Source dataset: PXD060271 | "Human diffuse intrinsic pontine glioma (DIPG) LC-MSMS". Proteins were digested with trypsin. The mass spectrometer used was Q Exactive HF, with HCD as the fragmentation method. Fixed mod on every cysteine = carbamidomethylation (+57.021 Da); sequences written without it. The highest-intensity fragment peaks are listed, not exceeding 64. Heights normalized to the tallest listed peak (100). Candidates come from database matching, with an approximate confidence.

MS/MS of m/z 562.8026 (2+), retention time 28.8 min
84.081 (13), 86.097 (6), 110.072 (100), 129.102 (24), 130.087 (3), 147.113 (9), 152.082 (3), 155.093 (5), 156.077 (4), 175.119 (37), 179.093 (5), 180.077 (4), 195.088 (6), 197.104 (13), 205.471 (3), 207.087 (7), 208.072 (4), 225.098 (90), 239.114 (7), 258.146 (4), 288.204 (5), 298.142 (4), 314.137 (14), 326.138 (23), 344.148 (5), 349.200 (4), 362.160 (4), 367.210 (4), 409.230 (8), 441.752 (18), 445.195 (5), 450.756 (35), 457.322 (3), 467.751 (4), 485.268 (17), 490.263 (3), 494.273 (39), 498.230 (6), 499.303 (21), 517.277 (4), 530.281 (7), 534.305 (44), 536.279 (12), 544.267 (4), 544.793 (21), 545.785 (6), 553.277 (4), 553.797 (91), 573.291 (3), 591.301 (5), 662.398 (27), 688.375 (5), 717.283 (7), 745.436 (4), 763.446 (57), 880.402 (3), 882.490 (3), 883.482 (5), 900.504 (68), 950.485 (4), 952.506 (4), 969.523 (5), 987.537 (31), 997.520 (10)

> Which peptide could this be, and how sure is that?
#1 HSHTKPYVR	almost certain

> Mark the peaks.
y1 at 175.119 | y4 at 534.305 | y5 at 662.398 | y6 at 763.446 | y7 at 900.504 | y7^2 at 450.756 | y8 at 987.537 | y8^2 at 494.273 | b2 at 225.098 | b3 at 362.160 | b5 at 591.301 | b8 at 950.485 | y4-17 at 517.277 | y6-18 at 745.436 | y7-18 at 882.490 | y7-17 at 883.482 | y7-18^2 at 441.752 | y8-18 at 969.523 | y8-18^2 at 485.268 | b2-18 at 207.087 | b3-18 at 344.148 | b4-18 at 445.195 | b5-18 at 573.291 | a2 at 197.104 | prec-18^2 at 553.797 | HT internal at 239.114 | HTK-18 internal at 349.200 | HTK internal at 367.210 | TKPY internal at 490.263 | K-17 immonium at 84.081 | H immonium at 110.072

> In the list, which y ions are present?
y1, y4, y5, y6, y7 and y8.